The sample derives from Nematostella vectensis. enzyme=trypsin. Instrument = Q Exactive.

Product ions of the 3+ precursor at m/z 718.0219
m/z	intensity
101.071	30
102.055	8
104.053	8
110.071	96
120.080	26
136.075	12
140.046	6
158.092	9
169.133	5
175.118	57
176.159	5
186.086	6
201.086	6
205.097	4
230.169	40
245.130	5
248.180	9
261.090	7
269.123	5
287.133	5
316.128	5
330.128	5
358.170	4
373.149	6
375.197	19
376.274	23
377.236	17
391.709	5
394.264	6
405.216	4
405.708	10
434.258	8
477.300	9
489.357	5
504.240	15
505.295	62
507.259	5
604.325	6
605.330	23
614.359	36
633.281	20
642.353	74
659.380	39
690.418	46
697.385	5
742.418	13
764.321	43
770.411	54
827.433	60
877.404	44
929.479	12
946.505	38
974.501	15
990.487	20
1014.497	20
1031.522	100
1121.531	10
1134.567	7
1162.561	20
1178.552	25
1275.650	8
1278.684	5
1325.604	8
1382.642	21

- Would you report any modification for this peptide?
  Modified: yes (a TMT 6/10/11-plex tag on the N-terminus).

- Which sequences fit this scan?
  {"(tmt)-FQHQGFGMLLMEEAER": 0.99}

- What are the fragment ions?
  b7: 1031.52
H immonium: 110.07
b3: 642.35
b2: 505.30
b5: 827.43
y1: 175.12
b4: 770.41
y7: 877.40
y6: 764.32
intact tag: 230.17
a6: 946.51
a3: 614.36
Q immonium: 101.07
F immonium: 120.08
y10: 1178.55
y12: 1382.64
y8: 990.49
b8: 1162.56
y5: 633.28
b7-NH3: 1014.50
y3: 375.20
b1: 377.24
y4: 504.24
b6: 974.50
a4: 742.42
b5-NH3^2+: 405.71
y9: 1121.53
y1-NH3: 158.09
a2: 477.30
b9: 1275.65
M immonium: 104.05
E immonium: 102.06
a8: 1134.57
int(ME): 261.09
int(EA): 201.09
int(QG): 186.09
b7-H2O^2+: 507.26
int(EEA): 330.13
int(ML): 245.13
y2-NH3: 287.13
b5-H2O^2+: 405.22
int(GF): 205.10
y3-NH3: 358.17

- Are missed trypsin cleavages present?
  None present.

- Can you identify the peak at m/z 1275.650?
  mz=1275.650; ion=b9; description=the first 9 residues (FQHQGFGML), charge 1+